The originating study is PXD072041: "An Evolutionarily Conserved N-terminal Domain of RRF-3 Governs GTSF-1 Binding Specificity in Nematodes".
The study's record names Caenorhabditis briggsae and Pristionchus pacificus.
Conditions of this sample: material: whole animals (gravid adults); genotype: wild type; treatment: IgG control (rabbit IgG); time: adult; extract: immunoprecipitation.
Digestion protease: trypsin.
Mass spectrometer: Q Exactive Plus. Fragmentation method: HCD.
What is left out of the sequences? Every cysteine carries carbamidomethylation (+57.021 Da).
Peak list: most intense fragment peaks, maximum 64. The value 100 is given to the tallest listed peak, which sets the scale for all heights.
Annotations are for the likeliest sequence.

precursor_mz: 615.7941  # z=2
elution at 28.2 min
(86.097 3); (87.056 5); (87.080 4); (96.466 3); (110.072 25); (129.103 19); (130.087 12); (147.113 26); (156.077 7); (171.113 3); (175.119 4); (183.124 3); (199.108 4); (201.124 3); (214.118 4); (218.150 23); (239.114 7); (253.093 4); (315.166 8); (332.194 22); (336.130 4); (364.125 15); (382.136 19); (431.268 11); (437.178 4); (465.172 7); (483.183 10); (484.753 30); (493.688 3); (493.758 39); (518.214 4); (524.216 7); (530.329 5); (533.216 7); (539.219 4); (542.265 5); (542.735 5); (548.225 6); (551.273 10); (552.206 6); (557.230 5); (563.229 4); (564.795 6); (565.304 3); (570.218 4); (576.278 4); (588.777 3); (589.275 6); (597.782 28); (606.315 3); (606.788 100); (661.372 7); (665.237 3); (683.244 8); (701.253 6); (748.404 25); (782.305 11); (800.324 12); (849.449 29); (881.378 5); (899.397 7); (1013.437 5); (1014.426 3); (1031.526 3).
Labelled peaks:
- 147.113: y1 +K
- 218.150: y2 +A
- 332.194: y3 +N
- 530.329: y5 +VV
- 661.372: y6 +M
- 748.404: y7 +S
- 849.449: y8 +T
- 493.758: y9^2 +H
- 551.273: y10^2 +D
- 382.136: b3 +EDH
- 483.183: b4 +T
- 570.218: b5 +S
- 701.253: b6 +M
- 800.324: b7 +V
- 899.397: b8 +V
- 1013.437: b9 +N
- 542.735: b10^2 +A
- 129.103: y1-H2O
- 130.087: y1-NH3
- 201.124: y2-NH3
- 315.166: y3-NH3
- 484.753: y9-H2O^2
- 542.265: y10-H2O^2
- 364.125: b3-H2O
- 465.172: b4-H2O
- 552.206: b5-H2O
- 683.244: b6-H2O
- 881.378: b8-H2O
- 606.788: precursor-H2O^2
- 214.118: int. VN
- 239.114: int. HT
- 253.093: int. DH
- 87.056: imm. N
- 110.072: imm. H
Possible sequences:
#1 EDHTSMVVNAK (confidence 0.99)
PTMs: none; Molecular formula: C50H83N15O19S; Precursor error: +2.1 ppm; Share of listed intensity explained: 76%; Cleavages seen: 10 of 10; Measured neutral mass: 1229.574 Da